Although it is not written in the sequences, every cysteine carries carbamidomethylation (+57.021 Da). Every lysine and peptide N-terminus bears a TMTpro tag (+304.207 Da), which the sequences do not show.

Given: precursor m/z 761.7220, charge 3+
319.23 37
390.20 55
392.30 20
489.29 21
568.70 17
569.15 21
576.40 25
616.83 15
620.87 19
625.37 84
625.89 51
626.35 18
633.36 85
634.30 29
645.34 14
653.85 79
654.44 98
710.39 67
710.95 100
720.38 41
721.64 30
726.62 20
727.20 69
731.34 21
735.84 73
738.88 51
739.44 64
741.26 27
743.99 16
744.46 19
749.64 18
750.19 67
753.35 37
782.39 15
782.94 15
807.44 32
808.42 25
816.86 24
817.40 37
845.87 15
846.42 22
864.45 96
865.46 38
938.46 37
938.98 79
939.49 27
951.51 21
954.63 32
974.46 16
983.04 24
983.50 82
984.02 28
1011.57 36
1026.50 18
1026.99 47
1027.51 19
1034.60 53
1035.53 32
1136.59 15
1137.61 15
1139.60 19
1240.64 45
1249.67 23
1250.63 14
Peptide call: SPEGFEGQLGLGSSGSVASGR 99%
Modified residues: only the fixed ones | Molecular formula: C90[13C]7H156N26[15N]2O35 | Mass error: -1.0 ppm | Share of listed intensity explained: 41% | Protein match: Malonyl CoA-acyl carrier protein transacylase (KY5_7338, A0A291QLG2) | Protein's organism: Streptomyces formicae
Explained peaks:
319.23 37 y3
390.20 55 y4
392.30 20 b1
489.29 21 y5 or b2
568.70 17 none
569.15 21 none
576.40 25 y6
616.83 15 none
620.87 19 none
625.37 84 none
625.89 51 none
626.35 18 none
633.36 85 y7
634.30 29 y7+i
645.34 14 none
653.85 79 b10^2
654.44 98 none
710.39 67 b11^2
710.95 100 none
720.38 41 y8
721.64 30 none
726.62 20 none
727.20 69 none
731.34 21 y16^2
735.84 73 none
738.88 51 b12^2
739.44 64 none
741.26 27 none
743.99 16 none
744.46 19 none
749.64 18 none
750.19 67 none
753.35 37 none
782.39 15 b13^2
782.94 15 none
807.44 32 y9
808.42 25 none
816.86 24 none
817.40 37 none
845.87 15 none
846.42 22 none
864.45 96 y10
865.46 38 y10+i
938.46 37 b17-H2O^2
938.98 79 none
939.49 27 none
951.51 21 b6
954.63 32 none
974.46 16 none
983.04 24 b18^2
983.50 82 none
984.02 28 none
1011.57 36 none
1026.50 18 none
1026.99 47 b19^2
1027.51 19 none
1034.60 53 y12
1035.53 32 y12+i
1136.59 15 b8
1137.61 15 none
1139.60 19 none
1240.64 45 none
1249.67 23 b9
1250.63 14 b9+i

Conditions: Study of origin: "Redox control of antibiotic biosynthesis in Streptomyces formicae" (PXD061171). The sample was prepared from Streptomyces formicae. Recorded for this sample: material: whole-cell biomass; medium: SFM agar; time: 5 days growth. The enzyme used for digestion was trypsin. Data were collected with CID fragmentation on Orbitrap Eclipse. MS2 resolution: low (0.5 m/z tolerance).